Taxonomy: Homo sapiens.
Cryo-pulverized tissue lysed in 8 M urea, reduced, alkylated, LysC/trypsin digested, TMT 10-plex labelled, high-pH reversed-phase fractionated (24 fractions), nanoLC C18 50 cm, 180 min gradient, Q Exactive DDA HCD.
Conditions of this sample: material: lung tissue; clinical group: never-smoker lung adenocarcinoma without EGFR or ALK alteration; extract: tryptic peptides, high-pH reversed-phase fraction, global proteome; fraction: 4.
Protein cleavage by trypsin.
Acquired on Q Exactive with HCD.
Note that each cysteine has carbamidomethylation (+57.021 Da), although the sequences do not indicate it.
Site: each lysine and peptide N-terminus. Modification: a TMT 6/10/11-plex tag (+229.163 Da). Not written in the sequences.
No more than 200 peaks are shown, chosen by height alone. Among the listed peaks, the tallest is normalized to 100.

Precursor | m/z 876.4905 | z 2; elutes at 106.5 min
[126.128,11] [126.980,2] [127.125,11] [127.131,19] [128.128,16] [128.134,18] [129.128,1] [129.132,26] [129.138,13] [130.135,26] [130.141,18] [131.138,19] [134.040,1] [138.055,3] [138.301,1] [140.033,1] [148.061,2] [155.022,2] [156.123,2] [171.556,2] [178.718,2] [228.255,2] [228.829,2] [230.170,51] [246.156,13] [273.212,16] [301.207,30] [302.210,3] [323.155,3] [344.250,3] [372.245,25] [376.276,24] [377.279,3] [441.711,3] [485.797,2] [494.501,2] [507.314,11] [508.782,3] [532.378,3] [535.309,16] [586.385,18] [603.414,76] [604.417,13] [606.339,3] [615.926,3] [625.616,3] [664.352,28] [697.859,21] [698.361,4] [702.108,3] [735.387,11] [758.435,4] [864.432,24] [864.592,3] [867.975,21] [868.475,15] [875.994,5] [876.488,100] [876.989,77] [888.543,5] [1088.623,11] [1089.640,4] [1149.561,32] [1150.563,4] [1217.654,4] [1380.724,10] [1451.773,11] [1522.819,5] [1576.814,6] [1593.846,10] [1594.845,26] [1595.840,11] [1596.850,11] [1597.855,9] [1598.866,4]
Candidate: AAYEAELGDARK
Probability correct: 0.99
Precursor error: +2.6 ppm
Matched intensity: 82%
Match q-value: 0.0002
Stretches of unproven order: L7-D9
Peak identities: [(876.488, "p(2+)"), (876.989, "p(2+) 13C"), (603.414, "y3"), (230.170, "intact tag"), (1149.561, "b9"), (301.207, "b1"), (664.352, "b4"), (130.135, "tag reporter"), (129.132, "tag reporter"), (372.245, "b2"), (376.276, "y1"), (864.432, "b6"), (867.975, "p-17(2+)"), (131.138, "tag reporter"), (127.131, "tag reporter"), (128.134, "tag reporter"), (130.141, "tag reporter"), (586.385, "y3-17"), (535.309, "b3"), (273.212, "a1"), (128.128, "tag reporter"), (868.475, "p-17(2+) 13C"), (604.417, "y3 13C"), (129.138, "tag reporter"), (1451.773, "y11"), (1088.623, "y8"), (126.128, "tag reporter"), (735.387, "b5"), (507.314, "a3"), (127.125, "tag reporter"), (1380.724, "y10"), (888.543, "y6"), (1217.654, "y9"), (1150.563, "b9 13C"), (758.435, "y5-17"), (532.378, "y2"), (302.210, "b1 13C"), (377.279, "y1 13C"), (344.250, "a2"), (129.128, "tag reporter")]